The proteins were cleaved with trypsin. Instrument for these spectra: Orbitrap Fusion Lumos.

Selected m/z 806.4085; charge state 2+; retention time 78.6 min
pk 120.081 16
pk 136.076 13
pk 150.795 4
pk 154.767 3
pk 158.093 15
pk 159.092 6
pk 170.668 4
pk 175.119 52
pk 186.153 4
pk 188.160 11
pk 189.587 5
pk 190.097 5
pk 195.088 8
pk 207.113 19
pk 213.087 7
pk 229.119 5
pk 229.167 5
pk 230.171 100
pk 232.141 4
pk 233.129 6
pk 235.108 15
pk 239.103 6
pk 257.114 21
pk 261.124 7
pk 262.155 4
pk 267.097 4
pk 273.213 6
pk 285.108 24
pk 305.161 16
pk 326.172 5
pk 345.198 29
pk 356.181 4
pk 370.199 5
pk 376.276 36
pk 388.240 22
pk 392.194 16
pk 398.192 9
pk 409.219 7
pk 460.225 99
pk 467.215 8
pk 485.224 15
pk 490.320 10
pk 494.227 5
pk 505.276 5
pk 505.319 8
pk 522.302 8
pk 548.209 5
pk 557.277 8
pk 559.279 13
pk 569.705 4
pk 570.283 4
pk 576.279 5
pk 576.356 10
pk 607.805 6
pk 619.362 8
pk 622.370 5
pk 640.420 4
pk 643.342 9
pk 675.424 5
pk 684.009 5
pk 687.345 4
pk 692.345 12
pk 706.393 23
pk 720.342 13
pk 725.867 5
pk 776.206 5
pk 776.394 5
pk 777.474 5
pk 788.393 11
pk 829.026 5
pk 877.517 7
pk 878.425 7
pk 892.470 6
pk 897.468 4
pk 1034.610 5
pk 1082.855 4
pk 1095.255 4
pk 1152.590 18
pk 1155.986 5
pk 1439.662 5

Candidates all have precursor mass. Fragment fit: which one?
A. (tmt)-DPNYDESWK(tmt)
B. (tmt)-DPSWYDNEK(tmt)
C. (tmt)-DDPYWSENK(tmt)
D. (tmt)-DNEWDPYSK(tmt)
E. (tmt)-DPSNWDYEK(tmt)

C
Matched b and y ions: 2 for A, 6 for B, 10 for C, 2 for D and 3 for E.

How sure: 99%
Fragment matches: 136.076 immonium Y | 159.092 immonium W | 230.171 intact tag | 345.198 b1 | 376.276 y1 | 460.225 b2 | 490.320 y2 | 557.277 b3 | 619.362 y3 | 692.345 a4 | 706.393 y4 | 720.342 b4 | 892.470 y5 | 1152.590 y7